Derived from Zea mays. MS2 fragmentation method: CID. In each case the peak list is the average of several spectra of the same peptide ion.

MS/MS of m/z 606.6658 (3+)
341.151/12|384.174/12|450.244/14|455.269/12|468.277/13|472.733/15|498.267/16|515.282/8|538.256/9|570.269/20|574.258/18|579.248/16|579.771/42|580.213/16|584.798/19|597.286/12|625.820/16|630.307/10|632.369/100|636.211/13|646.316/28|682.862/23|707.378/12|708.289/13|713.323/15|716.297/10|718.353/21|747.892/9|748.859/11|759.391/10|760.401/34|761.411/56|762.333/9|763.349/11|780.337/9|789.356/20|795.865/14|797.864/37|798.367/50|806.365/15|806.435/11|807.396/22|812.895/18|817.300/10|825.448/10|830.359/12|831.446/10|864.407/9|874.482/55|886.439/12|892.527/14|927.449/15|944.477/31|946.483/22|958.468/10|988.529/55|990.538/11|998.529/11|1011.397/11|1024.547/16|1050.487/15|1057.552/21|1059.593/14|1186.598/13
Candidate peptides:
  KDLASMLANLEPQFLK	probable
Modified residues: none
Backbone bonds with an ion: 7 of 15
Peak assignments:
m/z 472.733: b9++
m/z 515.282: b5
m/z 584.798: b11-H2O++
m/z 632.369: y5
m/z 646.316: b6
m/z 759.391: b7
m/z 761.411: y6
m/z 874.482: y7
m/z 927.449: b9-NH3
m/z 944.477: b9
m/z 988.529: y8
m/z 1057.552: b10
m/z 1059.593: y9
m/z 1186.598: b11